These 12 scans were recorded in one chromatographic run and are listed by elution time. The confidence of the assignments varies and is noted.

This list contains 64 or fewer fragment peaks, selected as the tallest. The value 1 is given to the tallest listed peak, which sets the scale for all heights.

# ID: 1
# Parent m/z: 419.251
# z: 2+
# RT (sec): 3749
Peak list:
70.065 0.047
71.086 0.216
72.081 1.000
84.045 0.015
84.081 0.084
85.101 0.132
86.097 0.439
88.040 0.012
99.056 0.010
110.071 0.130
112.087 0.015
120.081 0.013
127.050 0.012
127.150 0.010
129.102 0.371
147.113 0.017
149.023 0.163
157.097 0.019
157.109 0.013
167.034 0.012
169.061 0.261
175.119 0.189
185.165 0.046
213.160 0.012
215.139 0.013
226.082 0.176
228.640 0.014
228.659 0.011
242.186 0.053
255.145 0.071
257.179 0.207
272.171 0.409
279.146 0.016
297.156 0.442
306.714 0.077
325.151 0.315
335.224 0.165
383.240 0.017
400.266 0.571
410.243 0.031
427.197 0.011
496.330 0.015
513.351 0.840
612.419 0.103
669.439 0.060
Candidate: unknown

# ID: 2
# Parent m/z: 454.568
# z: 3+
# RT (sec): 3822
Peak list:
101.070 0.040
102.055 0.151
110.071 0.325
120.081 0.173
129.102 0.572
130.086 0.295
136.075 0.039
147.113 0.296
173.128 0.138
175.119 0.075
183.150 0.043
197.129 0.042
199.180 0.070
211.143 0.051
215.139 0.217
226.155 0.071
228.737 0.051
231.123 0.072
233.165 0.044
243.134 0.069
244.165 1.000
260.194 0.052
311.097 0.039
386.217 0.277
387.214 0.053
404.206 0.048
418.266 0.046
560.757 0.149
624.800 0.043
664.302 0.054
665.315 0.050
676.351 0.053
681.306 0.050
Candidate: IKHFC[+57.0215]EEGTIK 95%
Share of listed intensity explained: 45%
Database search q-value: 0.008
Peak annotations: {"102.055": "imm E", "110.071": "imm H", "120.081": "imm F", "129.102": "y1-H2O", "130.086": "y1-NH3", "147.113": "y1", "260.194": "y2", "418.266": "y4", "560.757": "y9 2+", "624.800": "y10 2+", "676.351": "y6"}

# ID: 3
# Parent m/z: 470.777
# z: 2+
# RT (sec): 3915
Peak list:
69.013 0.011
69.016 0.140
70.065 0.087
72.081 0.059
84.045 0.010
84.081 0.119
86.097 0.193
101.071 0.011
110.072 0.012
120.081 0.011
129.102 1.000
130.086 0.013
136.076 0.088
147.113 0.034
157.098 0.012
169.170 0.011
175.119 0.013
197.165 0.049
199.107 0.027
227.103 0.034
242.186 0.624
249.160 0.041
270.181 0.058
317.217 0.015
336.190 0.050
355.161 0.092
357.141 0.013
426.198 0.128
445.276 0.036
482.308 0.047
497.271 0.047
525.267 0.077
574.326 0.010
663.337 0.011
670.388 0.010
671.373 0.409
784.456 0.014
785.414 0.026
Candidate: unidentified

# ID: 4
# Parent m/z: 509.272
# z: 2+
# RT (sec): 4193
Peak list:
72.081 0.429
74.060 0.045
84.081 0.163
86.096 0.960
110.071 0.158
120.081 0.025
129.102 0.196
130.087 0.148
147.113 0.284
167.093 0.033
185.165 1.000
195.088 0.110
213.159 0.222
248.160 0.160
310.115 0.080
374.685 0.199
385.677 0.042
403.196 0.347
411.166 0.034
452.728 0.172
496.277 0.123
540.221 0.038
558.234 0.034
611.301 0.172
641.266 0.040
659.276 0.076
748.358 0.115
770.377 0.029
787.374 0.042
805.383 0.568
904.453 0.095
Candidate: unidentified

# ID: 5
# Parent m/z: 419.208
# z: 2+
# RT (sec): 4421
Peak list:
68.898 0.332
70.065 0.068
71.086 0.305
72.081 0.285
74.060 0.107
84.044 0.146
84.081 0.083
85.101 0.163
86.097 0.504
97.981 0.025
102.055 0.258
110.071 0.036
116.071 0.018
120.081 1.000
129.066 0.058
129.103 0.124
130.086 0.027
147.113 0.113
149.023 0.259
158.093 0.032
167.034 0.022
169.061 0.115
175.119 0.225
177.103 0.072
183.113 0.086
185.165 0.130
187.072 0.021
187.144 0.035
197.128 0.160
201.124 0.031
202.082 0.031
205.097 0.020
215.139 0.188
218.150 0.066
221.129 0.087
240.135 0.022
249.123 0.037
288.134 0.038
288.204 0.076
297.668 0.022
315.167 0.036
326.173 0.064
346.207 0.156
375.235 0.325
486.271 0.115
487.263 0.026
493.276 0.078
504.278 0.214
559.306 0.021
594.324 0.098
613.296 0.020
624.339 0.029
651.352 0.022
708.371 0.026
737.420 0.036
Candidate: EGFESIR 95%
Share of listed intensity explained: 50%
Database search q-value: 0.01
From protein: Chaperonin homolog Hsp-60, mitochondrial (hsp-60, P50140)
Peak annotations: {"84.044": "imm E-H2O", "86.097": "imm L/I", "102.055": "a1", "120.081": "imm F", "158.093": "y1-NH3", "169.061": "b2-H2O", "175.119": "y1", "177.103": "int(GF-CO)", "183.113": "int(SI-H2O)", "187.072": "b2", "201.124": "int(SI)", "205.097": "int(GF)", "288.204": "y2", "326.173": "y5 2+", "375.235": "y3", "486.271": "y4-H2O", "504.278": "y4", "651.352": "y5", "708.371": "y6"}

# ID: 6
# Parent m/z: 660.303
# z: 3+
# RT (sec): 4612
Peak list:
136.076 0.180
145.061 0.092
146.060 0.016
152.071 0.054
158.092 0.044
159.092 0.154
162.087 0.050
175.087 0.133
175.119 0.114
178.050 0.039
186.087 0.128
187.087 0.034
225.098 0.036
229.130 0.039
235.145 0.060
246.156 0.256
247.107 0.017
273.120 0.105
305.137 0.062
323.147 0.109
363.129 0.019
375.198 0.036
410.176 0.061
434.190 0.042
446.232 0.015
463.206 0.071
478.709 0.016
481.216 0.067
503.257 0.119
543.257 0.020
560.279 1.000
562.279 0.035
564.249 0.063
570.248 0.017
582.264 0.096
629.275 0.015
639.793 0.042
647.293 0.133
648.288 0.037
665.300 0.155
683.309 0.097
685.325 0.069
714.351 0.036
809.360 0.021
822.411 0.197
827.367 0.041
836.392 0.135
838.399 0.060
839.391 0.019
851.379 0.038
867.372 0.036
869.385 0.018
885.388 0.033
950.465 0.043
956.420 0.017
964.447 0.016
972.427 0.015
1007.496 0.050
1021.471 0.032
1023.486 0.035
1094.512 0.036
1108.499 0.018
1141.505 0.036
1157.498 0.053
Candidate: unidentified

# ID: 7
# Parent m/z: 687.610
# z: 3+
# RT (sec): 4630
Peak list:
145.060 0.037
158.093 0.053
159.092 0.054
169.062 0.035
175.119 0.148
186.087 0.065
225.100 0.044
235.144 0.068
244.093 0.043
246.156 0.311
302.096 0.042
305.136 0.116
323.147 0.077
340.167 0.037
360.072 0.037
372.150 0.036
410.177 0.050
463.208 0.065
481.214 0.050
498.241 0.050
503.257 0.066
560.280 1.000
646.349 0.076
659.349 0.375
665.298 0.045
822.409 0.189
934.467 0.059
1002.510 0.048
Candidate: not identified

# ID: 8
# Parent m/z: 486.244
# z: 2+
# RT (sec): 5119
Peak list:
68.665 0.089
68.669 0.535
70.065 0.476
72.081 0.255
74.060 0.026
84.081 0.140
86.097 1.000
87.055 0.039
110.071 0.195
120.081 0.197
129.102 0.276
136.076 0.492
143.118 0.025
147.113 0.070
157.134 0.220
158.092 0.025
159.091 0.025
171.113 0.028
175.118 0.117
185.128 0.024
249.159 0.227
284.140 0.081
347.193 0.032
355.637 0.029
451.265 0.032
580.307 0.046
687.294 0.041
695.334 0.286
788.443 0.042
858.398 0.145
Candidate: LYDEYLR 95%
Share of listed intensity explained: 45%
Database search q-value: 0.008
From protein: Acetoacetyl-CoA synthetase (sur-5, Q21166)
Peak annotations: {"86.097": "imm L/I", "136.076": "imm Y", "158.092": "y1-NH3", "175.118": "y1", "249.159": "a2", "451.265": "y3", "580.307": "y4", "695.334": "y5", "858.398": "y6"}

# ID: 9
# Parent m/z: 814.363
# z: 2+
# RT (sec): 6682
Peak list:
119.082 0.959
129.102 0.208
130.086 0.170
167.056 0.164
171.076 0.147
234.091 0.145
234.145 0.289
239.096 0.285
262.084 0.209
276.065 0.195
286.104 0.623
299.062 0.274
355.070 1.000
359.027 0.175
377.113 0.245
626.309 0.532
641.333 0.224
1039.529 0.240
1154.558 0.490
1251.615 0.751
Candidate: C[+57.0215]SEC[+57.0215]AEGSSKLFPR 25% / another sequence or form 75%
Peak annotations: {"377.113": "b3", "626.309": "y11 2+", "1251.615": "y11"}

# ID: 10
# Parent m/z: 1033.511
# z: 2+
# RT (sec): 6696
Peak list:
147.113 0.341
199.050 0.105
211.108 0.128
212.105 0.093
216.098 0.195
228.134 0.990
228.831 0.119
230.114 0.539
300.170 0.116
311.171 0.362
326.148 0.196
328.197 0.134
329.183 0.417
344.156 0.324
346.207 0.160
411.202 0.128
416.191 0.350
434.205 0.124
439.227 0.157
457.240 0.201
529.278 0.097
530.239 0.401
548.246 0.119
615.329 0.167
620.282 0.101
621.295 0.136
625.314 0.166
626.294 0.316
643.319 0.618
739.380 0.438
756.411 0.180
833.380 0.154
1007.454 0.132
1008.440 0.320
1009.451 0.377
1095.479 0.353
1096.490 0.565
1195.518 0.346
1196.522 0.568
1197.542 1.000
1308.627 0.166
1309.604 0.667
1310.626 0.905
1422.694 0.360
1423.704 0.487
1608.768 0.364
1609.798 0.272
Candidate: unassigned

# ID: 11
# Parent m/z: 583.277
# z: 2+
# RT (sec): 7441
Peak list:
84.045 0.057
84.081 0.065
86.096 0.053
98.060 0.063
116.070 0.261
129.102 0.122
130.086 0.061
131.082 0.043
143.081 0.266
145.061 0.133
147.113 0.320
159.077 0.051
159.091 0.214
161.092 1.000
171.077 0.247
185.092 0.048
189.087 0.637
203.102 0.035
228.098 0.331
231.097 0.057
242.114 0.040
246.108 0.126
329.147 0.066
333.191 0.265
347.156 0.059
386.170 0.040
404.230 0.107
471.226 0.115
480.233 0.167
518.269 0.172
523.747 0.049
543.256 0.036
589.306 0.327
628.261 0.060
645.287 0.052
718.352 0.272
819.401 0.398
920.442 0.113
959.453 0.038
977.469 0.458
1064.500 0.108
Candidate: no confident match

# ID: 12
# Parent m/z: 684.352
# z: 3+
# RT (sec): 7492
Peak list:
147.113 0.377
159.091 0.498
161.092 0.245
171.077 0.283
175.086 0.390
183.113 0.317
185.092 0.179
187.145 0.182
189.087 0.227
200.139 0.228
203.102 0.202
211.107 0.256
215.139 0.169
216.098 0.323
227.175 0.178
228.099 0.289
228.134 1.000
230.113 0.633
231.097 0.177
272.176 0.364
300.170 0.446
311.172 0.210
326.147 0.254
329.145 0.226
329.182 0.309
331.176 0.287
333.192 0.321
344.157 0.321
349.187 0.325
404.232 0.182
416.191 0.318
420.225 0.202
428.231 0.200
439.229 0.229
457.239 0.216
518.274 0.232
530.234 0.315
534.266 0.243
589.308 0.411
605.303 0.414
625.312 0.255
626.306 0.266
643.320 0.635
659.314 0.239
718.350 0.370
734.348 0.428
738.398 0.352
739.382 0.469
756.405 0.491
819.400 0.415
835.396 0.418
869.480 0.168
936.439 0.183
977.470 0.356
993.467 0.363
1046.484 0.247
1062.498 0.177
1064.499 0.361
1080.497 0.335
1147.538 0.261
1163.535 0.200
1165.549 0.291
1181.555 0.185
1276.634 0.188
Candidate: unknown

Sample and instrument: The sample was taken from Caenorhabditis elegans. The study asks how C. elegans encodes a learned salt concentration, and seeks neuronal targets of the kinase PKC-1. Neuron-specific proteins were biotinylated by pan-neuronal TurboID and enriched with streptavidin. Total and phosphopeptide profiles were then compared between pkc-1 loss-of-function mutants and worms expressing gain-of-function pkc-1 pan-neuronally, in triplicate. Experimental condition: material: whole animals, neuronal proteins labelled by TurboID; genotype: pkc-1(nj3) loss of function; pan-neuronal TurboID; time: young adult; extract: streptavidin-enriched proteins, total peptides. Digested with trypsin. How were the spectra acquired? On Q Exactive HF, using HCD.